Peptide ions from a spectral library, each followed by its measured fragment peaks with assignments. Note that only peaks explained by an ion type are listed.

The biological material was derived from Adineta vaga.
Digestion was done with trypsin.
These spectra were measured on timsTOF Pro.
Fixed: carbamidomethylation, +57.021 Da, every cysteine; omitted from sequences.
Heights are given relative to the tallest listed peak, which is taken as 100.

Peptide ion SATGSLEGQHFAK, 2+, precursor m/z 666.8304
(246.108,6) "int. TGS"; (299.134,8) "b4-18"; (323.145,7) "int. GQH"; (365.220,15) "y3"; (386.164,9) "b5-18"
(404.179,13) "b5"; (452.186,7) "int. EGQH"; (470.219,20) "int. GQHF"; (499.252,12) "b6-18"; (502.283,27) "y4"
(508.762,7) "y9^2"; (528.269,13) "y10-18^2"; (537.272,30) "y10^2"; (578.795,11) "y11-18^2"; (579.293,13) "y11-18^2 M+1"
(587.798,56) "y11^2"; (613.310,17) "y5-17"; (623.321,9) "y12^2"; (628.295,6) "b7-18"; (630.336,14) "y5"
(646.303,6) "b7"; (657.826,38) "parent-18^2"; (687.358,100) "y6"; (798.388,20) "y7-18"; (816.400,98) "y7"
(929.484,58) "y8"; (968.444,10) "b10"; (999.498,7) "y9-17"; (1016.516,36) "y9"; (1073.537,58) "y10"
(1087.521,5) "a11"; (1115.516,6) "b11"; (1174.589,18) "y11"; (1186.551,7) "b12"
ID confidence: high, 99%